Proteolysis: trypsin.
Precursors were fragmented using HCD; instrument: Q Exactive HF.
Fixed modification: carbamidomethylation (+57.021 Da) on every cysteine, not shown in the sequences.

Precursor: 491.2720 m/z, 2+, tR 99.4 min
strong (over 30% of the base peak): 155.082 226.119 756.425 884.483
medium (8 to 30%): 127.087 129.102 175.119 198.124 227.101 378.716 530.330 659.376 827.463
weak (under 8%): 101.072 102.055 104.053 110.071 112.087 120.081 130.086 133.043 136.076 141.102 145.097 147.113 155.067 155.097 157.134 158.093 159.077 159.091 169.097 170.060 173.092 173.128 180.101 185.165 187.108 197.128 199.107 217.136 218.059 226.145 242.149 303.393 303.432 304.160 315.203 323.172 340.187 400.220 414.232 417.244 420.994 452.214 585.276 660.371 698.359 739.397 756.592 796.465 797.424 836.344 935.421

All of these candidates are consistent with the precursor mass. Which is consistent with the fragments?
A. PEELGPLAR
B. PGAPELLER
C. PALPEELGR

PGAPELLER, labeled B. Matches (b and y ions) = 3 for A, 14 for B and 3 for C.

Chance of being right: 99%
Marked peaks:
* 175.119 = y1+
* 304.160 = y2+
* 417.244 = y3+
* 530.330 = y4+
* 659.376 = y5+
* 756.425 = y6+
* 378.716 = y6++
* 827.463 = y7+
* 414.232 = y7++
* 884.483 = y8+
* 155.082 = b2+
* 226.119 = b3+
* 323.172 = b4+
* 452.214 = b5+
* 158.093 = y1-NH3+
* 400.220 = y3-NH3+
* 739.397 = y6-NH3+
* 660.371 = b7-H2O+
* 127.087 = a2+
* 198.124 = a3+
* 141.102 = internal AP-CO
* 169.097 = internal AP
* 199.107 = internal PE-CO
* 227.101 = internal PE
* 340.187 = internal PEL
* 102.055 = imm(E)
* 112.087 = imm(R-NH3)